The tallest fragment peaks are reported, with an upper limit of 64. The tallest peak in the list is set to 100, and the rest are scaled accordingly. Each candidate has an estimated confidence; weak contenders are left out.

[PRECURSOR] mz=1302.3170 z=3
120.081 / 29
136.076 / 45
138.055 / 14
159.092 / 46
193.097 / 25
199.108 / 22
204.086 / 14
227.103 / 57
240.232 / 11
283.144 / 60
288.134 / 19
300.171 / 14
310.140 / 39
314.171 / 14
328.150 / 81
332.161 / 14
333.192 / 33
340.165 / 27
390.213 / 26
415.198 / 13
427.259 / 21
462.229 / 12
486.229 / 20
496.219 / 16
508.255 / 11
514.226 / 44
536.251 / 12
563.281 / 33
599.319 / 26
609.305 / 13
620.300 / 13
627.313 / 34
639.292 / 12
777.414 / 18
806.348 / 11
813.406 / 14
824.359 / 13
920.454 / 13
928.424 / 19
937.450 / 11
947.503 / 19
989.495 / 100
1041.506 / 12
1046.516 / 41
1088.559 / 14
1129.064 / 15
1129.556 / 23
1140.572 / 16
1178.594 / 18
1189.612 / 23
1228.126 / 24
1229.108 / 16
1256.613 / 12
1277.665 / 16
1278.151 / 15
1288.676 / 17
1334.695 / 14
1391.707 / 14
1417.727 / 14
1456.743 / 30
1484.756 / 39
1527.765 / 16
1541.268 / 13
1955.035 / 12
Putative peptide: YFPETWIWDLVVVSSSGVH(+57.02)EVEVTVPDTITEWK - possible, 50%; YFPETWIWDLVVVSSSGVHE(+57.02)VEVTVPDTITEWK - unlikely, 20%
The doubt is over which residue is modified.
Precursor neutral mass: 3903.929 Da
Annotation for the first candidate: 989.495 -> y8, 328.150 -> internal-PET, 283.144 -> a2, 227.103 -> internal-PE, 159.092 -> W immonium, 136.076 -> Y immonium, 514.226 -> internal-PETW, 1484.756 -> y26^2, 310.140 -> internal-PET-H2O, 627.313 -> internal-PETWI, 333.192 -> y2, 563.281 -> y4, 120.081 -> F immonium, 1228.126 -> y22^2, 1129.556 -> y20^2+i, 1189.612 -> y10, 199.108 -> internal-PE-CO, 288.134 -> internal-TW, 1178.594 -> y21^2, 777.414 -> y6, 1288.676 -> y11, 1277.665 -> y23^2, 1129.064 -> y20^2, 1417.727 -> y12, 1391.707 -> y25^2, 300.171 -> internal-WI, 1088.559 -> y9, 415.198 -> internal-IWD, 1541.268 -> y27^2, 824.359 -> b6, 920.454 -> y15^2, 462.229 -> y3, 937.450 -> b7, 806.348 -> b6-H2O

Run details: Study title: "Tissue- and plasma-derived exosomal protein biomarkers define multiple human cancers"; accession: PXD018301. The study's record names Homo sapiens and Mus musculus. Cleaved with trypsin. Fragmentation technique: HCD.